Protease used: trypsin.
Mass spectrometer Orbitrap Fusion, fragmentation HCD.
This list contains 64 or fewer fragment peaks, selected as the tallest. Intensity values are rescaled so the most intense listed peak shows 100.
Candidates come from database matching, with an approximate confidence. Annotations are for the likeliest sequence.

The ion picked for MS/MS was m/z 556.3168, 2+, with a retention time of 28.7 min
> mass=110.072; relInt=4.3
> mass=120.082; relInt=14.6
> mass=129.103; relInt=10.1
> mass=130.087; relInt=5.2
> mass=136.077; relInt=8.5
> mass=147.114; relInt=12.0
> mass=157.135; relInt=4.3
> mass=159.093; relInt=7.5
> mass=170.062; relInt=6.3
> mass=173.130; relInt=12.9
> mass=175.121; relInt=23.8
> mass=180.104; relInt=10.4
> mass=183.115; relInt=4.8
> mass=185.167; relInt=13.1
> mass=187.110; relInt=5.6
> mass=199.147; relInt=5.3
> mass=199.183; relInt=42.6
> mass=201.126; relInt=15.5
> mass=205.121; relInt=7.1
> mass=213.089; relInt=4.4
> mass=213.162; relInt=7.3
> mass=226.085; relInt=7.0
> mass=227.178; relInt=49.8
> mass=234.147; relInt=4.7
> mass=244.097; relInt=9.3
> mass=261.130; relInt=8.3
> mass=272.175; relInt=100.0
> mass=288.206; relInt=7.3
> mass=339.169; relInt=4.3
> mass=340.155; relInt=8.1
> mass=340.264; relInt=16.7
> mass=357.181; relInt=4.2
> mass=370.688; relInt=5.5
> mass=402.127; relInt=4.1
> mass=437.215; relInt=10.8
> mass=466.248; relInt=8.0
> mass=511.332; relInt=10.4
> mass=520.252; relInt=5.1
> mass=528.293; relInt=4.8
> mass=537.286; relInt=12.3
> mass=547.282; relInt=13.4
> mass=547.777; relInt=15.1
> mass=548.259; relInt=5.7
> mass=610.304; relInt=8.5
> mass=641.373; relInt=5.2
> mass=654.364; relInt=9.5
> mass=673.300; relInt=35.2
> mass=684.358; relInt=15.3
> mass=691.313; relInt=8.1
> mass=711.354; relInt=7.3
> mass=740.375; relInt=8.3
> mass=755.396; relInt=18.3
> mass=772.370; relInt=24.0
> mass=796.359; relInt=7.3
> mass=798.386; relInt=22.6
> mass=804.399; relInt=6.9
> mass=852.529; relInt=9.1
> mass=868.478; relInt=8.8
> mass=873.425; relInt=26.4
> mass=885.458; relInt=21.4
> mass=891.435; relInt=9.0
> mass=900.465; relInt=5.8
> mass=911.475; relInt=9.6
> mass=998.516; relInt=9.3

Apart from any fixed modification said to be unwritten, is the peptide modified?
No modification to report.

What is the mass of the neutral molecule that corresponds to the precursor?
Taking the proton mass 1.00728 off the m/z and then multiplying by 2 gives 1110.619 Da.

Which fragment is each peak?
y1 +R = 175.12, y2 +P = 272.18, y6 = 673.30, y7 +V = 772.37, y8 +L = 885.46, b2 +IL = 227.18, b3 +L = 340.26, a2 = 199.18

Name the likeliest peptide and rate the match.
ILLVDGNDPR
Reliability: high

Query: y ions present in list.
y1, y2, y6, y7 and y8.

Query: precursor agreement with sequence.
The calculated m/z comes out at 556.3089, for an error of +14.1 ppm.